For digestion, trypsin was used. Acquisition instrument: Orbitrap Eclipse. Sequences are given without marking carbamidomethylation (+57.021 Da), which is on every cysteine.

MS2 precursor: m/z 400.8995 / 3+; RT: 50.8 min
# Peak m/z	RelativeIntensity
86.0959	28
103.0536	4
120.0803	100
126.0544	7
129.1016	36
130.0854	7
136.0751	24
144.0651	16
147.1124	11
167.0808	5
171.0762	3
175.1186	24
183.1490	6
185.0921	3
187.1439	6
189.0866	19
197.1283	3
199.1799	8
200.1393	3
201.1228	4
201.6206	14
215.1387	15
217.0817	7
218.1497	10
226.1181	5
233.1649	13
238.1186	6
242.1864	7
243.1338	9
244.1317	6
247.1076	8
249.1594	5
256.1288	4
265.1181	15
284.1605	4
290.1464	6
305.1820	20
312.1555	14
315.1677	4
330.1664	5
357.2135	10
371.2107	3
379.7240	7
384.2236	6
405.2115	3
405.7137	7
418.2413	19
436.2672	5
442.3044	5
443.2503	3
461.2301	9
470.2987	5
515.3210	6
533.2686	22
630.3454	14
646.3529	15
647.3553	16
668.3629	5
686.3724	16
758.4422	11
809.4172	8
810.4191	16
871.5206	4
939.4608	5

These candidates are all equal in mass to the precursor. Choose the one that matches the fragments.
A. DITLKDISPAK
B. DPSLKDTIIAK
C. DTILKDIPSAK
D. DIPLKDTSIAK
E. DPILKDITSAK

C fits best. Looking at matched b and y ions, we get 12 for A, 2 for B, 14 for C, 2 for D and 3 for E.

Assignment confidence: 99%
Labelled peaks:
129.1016: y1-18
86.0959: immonium L/I
305.1820: y3
189.0866: a2
686.3724: b6
312.1555: b3-18
630.3454: y6
201.6206: y4^2+
147.1124: y1
758.4422: y7
218.1497: y2
357.2135: int(LKD)
130.0854: y1-17
379.7240: y7^2+
217.0817: b2
384.2236: y4-18
238.1186: int(PSA-18)
515.3210: y5
470.2987: int(ILKD)
249.1594: y5-18^2+
668.3629: b6-18
436.2672: y8^2+
330.1664: b3
256.1288: int(PSA)
871.5206: y8
201.1228: y2-17
371.2107: y7-17^2+
200.1393: y2-18
443.2503: b4
Looks chimeric with: FLEYLDKDR [z=3] - y1 175.1186, y2 290.1464, y3 418.2413, y4 533.2686, y5 646.3529, y6 809.4172